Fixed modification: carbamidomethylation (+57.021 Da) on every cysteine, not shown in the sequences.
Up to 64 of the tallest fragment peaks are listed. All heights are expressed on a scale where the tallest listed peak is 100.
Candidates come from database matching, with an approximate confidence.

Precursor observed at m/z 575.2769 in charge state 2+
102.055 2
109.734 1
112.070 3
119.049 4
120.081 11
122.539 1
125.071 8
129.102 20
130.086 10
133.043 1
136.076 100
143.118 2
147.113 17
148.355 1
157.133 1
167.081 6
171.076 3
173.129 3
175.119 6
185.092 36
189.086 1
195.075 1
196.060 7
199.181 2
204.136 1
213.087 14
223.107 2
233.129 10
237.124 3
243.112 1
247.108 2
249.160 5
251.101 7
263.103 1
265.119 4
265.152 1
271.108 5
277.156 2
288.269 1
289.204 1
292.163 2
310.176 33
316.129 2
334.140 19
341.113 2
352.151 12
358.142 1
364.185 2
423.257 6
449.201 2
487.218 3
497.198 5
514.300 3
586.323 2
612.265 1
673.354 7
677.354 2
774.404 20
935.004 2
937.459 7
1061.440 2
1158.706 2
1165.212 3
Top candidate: DPYTSYIYK
Confidence: firm
Other possibilities: -
PTMs: none
Mass error: +0.2 ppm
Intensity explained: 76%
Bond coverage: 7 of 8
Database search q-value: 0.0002
Protein: Carboxyl-terminal protease (TPE_1680, S5ZNK7)
Residues: 81-89
Fragment annotation: y1-H2O+ at 129.102, y1-NH3+ at 130.086, imm(Y) at 136.076, y1+ at 147.113, internal TS-H2O at 171.076, a2+ at 185.092, internal TS at 189.086, b2-H2O+ at 195.075, b2+ at 213.087, internal SY-CO at 223.107, internal YT-CO at 237.124, internal YT-H2O at 247.108, internal YI-CO at 249.160, internal SY at 251.101, internal YT at 265.119, internal YI at 277.156, y2+ at 310.176, internal YTS-H2O at 334.140, internal YTS at 352.151, b3-H2O+ at 358.142, internal SYI at 364.185, y3+ at 423.257, internal PYTS at 449.201, y4+ at 586.323, internal PYTSY at 612.265, y5+ at 673.354, y6+ at 774.404, y7+ at 937.459

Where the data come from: Recorded for this sample: organism: Treponema pedis; material: cell pellet. Proteolysis: trypsin. The mass spectrometer was Q Exactive.